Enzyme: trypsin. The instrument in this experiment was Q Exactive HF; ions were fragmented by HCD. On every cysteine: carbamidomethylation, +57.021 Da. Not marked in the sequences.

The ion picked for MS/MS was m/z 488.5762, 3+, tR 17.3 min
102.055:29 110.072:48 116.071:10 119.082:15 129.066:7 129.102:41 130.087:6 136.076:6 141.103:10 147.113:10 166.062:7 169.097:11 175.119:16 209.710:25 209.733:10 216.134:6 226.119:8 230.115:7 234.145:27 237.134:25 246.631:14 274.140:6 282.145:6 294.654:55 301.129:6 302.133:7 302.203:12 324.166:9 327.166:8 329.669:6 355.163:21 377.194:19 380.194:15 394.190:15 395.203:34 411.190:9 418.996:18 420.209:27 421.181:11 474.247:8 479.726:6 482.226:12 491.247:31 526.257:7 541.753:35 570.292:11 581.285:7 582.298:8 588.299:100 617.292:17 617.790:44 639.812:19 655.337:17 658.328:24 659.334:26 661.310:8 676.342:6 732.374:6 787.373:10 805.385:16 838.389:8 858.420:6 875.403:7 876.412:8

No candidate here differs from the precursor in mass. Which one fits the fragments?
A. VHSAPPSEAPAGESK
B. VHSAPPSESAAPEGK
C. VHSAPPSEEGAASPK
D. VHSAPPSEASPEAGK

Best fit: A
Count of matched b and y ions: 15 for A, 10 for B, 9 for C and 13 for D.

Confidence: near certain, 99%
Matched peaks: 147.11 (y1), 234.15 (y2), 420.21 (y4), 491.25 (y5), 588.30 (y6), 294.65 (y6++), 659.33 (y7), 875.40 (y9), 237.13 (b2), 324.17 (b3), 395.20 (b4), 246.63 (b5++), 676.34 (b7), 805.39 (b8), 876.41 (b9), 129.10 (y1-H2O), 130.09 (y1-NH3), 216.13 (y2-H2O), 570.29 (y6-H2O), 526.26 (y11-H2O++), 377.19 (b4-H2O), 474.25 (b5-H2O), 658.33 (b7-H2O), 329.67 (b7-H2O++), 787.37 (b8-H2O), 394.19 (b8-H2O++), 858.42 (b9-H2O), 129.07 (internal AG), 141.10 (internal AP-CO), 169.10 (internal AP), 226.12 (internal PAG), 282.15 (internal PPS), 355.16 (internal PAGE), 411.19 (internal PPSE), 482.23 (internal PPSEA), 102.06 (immonium E), 110.07 (immonium H)